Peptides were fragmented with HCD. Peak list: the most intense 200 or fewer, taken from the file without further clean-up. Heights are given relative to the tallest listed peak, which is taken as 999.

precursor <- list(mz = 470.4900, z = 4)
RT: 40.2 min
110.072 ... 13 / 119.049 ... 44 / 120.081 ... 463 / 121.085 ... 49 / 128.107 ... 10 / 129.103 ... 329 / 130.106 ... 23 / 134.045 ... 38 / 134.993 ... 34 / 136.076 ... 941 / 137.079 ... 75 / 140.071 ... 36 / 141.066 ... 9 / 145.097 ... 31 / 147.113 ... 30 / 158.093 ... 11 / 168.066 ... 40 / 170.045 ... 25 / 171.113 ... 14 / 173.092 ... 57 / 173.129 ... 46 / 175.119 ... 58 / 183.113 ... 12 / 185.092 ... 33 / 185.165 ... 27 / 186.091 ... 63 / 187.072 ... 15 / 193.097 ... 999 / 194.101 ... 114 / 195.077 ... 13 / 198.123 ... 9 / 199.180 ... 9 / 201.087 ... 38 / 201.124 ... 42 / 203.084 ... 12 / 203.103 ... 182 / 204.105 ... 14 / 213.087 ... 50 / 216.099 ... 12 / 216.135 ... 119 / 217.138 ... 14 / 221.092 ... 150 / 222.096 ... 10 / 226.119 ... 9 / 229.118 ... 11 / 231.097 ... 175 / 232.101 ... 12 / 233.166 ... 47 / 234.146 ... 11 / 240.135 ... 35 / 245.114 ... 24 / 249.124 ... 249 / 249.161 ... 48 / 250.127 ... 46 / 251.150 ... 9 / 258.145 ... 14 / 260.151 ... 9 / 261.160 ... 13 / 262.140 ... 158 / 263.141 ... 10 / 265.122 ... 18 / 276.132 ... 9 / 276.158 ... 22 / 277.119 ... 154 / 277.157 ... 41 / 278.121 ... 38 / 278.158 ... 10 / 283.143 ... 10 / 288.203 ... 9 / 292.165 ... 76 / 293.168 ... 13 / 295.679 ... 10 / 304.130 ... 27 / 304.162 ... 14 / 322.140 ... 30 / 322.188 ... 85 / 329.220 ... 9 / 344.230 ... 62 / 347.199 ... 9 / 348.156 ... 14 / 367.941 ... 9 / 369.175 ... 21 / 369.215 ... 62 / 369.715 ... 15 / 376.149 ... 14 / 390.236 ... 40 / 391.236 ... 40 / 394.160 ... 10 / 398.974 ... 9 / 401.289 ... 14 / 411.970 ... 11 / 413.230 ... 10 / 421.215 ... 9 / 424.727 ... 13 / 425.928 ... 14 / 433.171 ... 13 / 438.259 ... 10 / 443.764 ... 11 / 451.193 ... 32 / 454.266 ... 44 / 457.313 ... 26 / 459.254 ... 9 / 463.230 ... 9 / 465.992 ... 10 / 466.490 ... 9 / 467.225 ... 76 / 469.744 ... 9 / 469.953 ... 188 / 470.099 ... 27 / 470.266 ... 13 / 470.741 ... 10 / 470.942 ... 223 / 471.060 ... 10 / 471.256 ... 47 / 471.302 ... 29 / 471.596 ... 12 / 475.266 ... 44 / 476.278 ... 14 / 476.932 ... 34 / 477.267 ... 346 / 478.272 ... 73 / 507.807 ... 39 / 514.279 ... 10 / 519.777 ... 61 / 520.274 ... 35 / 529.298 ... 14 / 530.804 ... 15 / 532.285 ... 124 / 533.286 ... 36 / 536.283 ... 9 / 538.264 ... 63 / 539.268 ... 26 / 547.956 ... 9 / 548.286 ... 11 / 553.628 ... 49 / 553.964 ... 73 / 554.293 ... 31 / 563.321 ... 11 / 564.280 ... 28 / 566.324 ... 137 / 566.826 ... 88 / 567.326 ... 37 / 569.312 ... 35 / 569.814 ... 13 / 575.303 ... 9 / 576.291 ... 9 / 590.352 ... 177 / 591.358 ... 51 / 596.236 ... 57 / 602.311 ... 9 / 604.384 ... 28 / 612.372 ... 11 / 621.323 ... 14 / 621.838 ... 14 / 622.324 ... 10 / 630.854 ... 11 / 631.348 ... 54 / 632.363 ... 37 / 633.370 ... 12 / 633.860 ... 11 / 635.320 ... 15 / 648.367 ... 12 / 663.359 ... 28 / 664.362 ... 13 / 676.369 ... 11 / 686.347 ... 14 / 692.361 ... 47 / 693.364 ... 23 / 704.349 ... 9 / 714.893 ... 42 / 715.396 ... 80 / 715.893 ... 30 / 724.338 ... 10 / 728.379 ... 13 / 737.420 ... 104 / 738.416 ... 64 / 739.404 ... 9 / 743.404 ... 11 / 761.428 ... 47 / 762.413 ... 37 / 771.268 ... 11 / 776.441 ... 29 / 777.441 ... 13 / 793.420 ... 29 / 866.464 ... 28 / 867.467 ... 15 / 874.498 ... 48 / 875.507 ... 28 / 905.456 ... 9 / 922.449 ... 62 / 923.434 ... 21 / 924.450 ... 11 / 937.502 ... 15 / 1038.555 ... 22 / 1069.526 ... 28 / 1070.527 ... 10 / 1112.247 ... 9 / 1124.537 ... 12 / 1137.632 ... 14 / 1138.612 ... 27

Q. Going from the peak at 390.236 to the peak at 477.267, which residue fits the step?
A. Difference 87.031, in line with serine (S) (residue mass 87.032).

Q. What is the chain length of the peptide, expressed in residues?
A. 16 residues long.

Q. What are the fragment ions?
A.
- 134.05: y1
- 262.14: y2
- 390.24: y3
- 477.27: y4
- 590.35: y5
- 295.68: y5++
- 737.42: y6
- 369.22: y6++
- 866.46: y7
- 937.50: y8
- 1038.56: y9
- 519.78: y9++
- 569.31: y10++
- 714.89: y12++
- 476.93: y12+++
- 553.63: y14+++
- 221.09: b2
- 322.14: b3
- 421.22: b7++
- 245.11: y2-NH3
- 459.25: y4-H2O
- 424.73: y7-H2O++
- 203.08: b2-H2O
- 304.13: b3-H2O
- 433.17: b4-H2O
- 596.24: b5-H2O
- 724.34: b6-H2O
- 924.45: b8-H2O
- 1124.54: b10-H2O
- 193.10: a2
- 465.99: parent-H2O++++
- 145.10: int(TA-CO)
- 173.09: int(TA)
- 173.13: int(VT-CO)
- 183.11: int(VT-H2O)
- 198.12: int(SK-H2O)
- 201.09: int(AQ(+0.98))
- 201.12: int(VT)
- 203.10: int(TE-CO)
- 213.09: int(TE-H2O)
- 216.14: int(SK)
- 231.10: int(TE)
- 233.17: int(FI-CO)
- 249.12: int(Q(+0.98)F-CO)
- 261.16: int(FI)
- 277.12: int(Q(+0.98)F)
- 292.17: int(YK)
- 329.22: int(KVT)
- 344.23: int(SKK)
- 348.16: int(AQ(+0.98)F)
- 376.15: int(YTE-H2O)
- 391.24: int(YKV)
- 394.16: int(YTE)
- 457.31: int(ISKK)
- 520.27: int(EYKV)
- 120.08: imm. F
- 136.08: imm. Y
- 121.09: imm. F 13C
- 137.08: imm. Y 13C
- 194.10: a2 13C
- 204.11: int(TE-CO) 13C
- 217.14: int(SK) 13C
- 222.10: b2 13C
- 232.10: int(TE) 13C
- 250.13: int(Q(+0.98)F-CO) 13C
- 263.14: y2 13C
- 278.12: int(Q(+0.98)F) 13C
- 293.17: int(YK) 13C
- 369.72: y6++ 13C
- 478.27: y4 13C
- 553.96: y14+++ 13C
- 554.29: y14+++ 13C2
- 569.81: y10++ 13C
- 591.36: y5 13C
- 867.47: y7 13C

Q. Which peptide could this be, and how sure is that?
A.
* GYTEYKVTAQ(+0.98)FISKKD: 90%

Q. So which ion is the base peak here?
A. Ion: a2. m/z: 193.097. Corresponds to the first 2 residues (GY), charge 1+, minus CO.

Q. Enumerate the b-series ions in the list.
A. b2, b3 and b7.

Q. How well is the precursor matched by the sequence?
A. The error is -5.4 ppm, given a calculated m/z of 470.4926.

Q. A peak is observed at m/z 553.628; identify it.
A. mz=553.628; ion=y14+++; description=the last 14 residues (TEYKVTAQFISKKD), charge 3+